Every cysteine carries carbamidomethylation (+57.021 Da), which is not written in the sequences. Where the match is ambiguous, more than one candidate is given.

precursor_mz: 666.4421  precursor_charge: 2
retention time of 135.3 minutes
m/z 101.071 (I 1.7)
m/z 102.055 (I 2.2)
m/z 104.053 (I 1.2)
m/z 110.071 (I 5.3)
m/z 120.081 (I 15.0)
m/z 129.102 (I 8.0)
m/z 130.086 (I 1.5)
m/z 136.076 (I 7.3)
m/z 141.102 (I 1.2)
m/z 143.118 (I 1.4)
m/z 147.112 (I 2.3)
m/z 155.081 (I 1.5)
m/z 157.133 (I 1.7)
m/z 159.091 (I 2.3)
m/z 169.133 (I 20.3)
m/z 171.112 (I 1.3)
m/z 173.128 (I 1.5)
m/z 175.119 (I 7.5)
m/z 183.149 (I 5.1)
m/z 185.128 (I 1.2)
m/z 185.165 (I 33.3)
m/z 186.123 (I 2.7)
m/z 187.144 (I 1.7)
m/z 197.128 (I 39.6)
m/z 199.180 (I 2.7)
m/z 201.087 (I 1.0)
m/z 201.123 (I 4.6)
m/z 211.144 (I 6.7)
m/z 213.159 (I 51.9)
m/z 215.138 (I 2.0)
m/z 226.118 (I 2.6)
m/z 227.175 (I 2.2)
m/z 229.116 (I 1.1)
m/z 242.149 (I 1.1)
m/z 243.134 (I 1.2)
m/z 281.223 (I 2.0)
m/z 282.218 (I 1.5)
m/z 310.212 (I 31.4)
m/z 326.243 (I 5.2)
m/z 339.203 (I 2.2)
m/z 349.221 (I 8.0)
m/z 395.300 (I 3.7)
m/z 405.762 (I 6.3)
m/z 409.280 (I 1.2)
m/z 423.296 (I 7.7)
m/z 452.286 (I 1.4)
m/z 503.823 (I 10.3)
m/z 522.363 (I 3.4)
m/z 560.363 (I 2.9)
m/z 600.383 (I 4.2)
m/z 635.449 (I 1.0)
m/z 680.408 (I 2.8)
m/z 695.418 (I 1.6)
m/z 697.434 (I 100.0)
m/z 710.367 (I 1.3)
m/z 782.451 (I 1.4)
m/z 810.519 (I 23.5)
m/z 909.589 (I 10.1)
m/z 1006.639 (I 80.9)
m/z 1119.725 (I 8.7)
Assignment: LVLPVLPGALLAR
Match confidence: high
Competing matches: none found
Modified residues: none
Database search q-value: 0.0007
Protein: Pulmonary surfactant-associated protein B (Sftpb, P50405)
Order not shown by the fragments: L1-V2, G8-A12
Peaks accounted for:
m/z 101.071 (I 1.7) [?]
m/z 102.055 (I 2.2) [?]
m/z 104.053 (I 1.2) [?]
m/z 110.071 (I 5.3) [?]
m/z 120.081 (I 15.0) [?]
m/z 129.102 (I 8.0) [?]
m/z 130.086 (I 1.5) [?]
m/z 136.076 (I 7.3) [?]
m/z 141.102 (I 1.2) [?]
m/z 143.118 (I 1.4) [?]
m/z 147.112 (I 2.3) [?]
m/z 155.081 (I 1.5) [internal-PG]
m/z 157.133 (I 1.7) [internal-AL-CO]
m/z 159.091 (I 2.3) [?]
m/z 169.133 (I 20.3) [internal-PV-CO]
m/z 171.112 (I 1.3) [?]
m/z 173.128 (I 1.5) [?]
m/z 175.119 (I 7.5) [y1]
m/z 183.149 (I 5.1) [internal-LP-CO]
m/z 185.128 (I 1.2) [internal-AL]
m/z 185.165 (I 33.3) [a2]
m/z 186.123 (I 2.7) [?]
m/z 187.144 (I 1.7) [?]
m/z 197.128 (I 39.6) [internal-PV]
m/z 199.180 (I 2.7) [internal-LL-CO]
m/z 201.087 (I 1.0) [?]
m/z 201.123 (I 4.6) [?]
m/z 211.144 (I 6.7) [internal-LP]
m/z 213.159 (I 51.9) [b2]
m/z 215.138 (I 2.0) [?]
m/z 226.118 (I 2.6) [internal-PGA]
m/z 227.175 (I 2.2) [internal-LL]
m/z 229.116 (I 1.1) [?]
m/z 242.149 (I 1.1) [internal-GAL]
m/z 243.134 (I 1.2) [?]
m/z 281.223 (I 2.0) [?]
m/z 282.218 (I 1.5) [?]
m/z 310.212 (I 31.4) [internal-VLP]
m/z 326.243 (I 5.2) [b3]
m/z 339.203 (I 2.2) [internal-LPGA]
m/z 349.221 (I 8.0) [y7 2+]
m/z 395.300 (I 3.7) [a4]
m/z 405.762 (I 6.3) [y8 2+]
m/z 409.280 (I 1.2) [internal-VLPV]
m/z 423.296 (I 7.7) [b4]
m/z 452.286 (I 1.4) [internal-PGALL]
m/z 503.823 (I 10.3) [y10 2+]
m/z 522.363 (I 3.4) [b5]
m/z 560.363 (I 2.9) [y11 2+]
m/z 600.383 (I 4.2) [y6]
m/z 635.449 (I 1.0) [b6]
m/z 680.408 (I 2.8) [y7-NH3]
m/z 695.418 (I 1.6) [?]
m/z 697.434 (I 100.0) [y7]
m/z 710.367 (I 1.3) [?]
m/z 782.451 (I 1.4) [?]
m/z 810.519 (I 23.5) [y8]
m/z 909.589 (I 10.1) [y9]
m/z 1006.639 (I 80.9) [y10]
m/z 1119.725 (I 8.7) [y11]

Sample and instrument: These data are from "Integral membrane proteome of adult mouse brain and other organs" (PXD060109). The sample is from Mus musculus. Membrane preparations extracted with 100 mM Na2CO3 pH 11, pellets solubilized in ComplexioLyte91, short SDS-PAGE, in-gel tryptic digestion; nanoLC C18 reversed-phase, LTQ Orbitrap XL (also Q Exactive HF-X), label-free quantification. Conditions of this sample: genotype: wild type; material: lung; extract: integral membrane fraction (carbonate-extracted); time: adult. The protease here was trypsin.